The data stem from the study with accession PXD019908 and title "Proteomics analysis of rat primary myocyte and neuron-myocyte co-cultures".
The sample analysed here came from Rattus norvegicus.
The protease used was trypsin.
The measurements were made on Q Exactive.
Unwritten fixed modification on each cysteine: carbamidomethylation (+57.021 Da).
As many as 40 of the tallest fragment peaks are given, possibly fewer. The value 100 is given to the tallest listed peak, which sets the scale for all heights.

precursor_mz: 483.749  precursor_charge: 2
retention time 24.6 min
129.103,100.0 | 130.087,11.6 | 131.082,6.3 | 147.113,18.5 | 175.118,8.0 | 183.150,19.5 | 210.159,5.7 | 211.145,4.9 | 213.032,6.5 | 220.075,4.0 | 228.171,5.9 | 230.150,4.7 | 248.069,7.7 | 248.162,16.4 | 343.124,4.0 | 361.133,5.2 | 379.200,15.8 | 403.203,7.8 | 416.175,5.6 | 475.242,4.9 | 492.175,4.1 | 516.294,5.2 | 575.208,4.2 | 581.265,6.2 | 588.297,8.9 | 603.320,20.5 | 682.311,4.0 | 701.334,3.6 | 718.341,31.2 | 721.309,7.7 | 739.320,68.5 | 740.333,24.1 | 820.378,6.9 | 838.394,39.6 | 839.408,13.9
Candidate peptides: {"KVGTSDMTK": 0.99}
Elemental formula: C39H71N11O15S; Bonds covered: 7 of 8; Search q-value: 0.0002; Protein match: Cation-independent mannose-6-phosphate receptor (Igf2r, G3V824); Taxon: Rattus norvegicus; Precursor neutral mass: 965.483 Da; Order taken from the database: S5-D6
Fragment matches: 129.103 [y1-H2O]; 130.087 [y1-NH3]; 147.113 [y1]; 210.159 [b2-H2O]; 211.145 [b2-NH3]; 228.171 [b2]; 230.150 [y2-H2O]; 248.162 [y2]; 361.133 [internal-GTSD]; 379.200 [y3]; 475.242 [p-NH3++]; 581.265 [y5]; 588.297 [b6]; 682.311 [y6]; 701.334 [b7-H2O]; 721.309 [y7-H2O]; 739.320 [y7]; 820.378 [b8]; 838.394 [y8]